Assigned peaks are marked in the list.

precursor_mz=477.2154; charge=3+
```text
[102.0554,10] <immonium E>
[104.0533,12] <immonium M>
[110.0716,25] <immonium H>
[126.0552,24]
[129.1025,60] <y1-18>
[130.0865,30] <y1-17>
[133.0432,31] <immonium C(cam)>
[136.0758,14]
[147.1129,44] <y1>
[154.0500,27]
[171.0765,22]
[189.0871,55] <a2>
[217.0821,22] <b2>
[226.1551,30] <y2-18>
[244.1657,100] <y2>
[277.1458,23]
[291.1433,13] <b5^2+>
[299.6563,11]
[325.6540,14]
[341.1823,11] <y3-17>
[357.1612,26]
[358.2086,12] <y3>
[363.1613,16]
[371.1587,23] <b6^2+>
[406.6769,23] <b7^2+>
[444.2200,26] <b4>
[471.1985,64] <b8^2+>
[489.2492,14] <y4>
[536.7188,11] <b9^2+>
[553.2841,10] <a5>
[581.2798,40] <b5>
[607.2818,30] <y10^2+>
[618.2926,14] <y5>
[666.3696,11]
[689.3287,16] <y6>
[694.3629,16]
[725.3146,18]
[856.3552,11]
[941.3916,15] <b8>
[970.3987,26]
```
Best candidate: SEARHC(cam)AEMNPK - 99%
Mods: carbamidomethylation on C6
Chemical formula: C56H92N20O20S2
Backbone bonds with an ion: 9 of 11
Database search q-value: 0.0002
Measured neutral mass: 1428.624 Da

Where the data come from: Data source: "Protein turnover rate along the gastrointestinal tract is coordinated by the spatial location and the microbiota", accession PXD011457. Organism(s): Mus musculus. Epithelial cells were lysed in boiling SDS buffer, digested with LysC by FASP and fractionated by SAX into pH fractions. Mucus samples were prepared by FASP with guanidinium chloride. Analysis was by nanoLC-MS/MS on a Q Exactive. Sample conditions: treatment: germ-free. Ion dissociation was performed by HCD.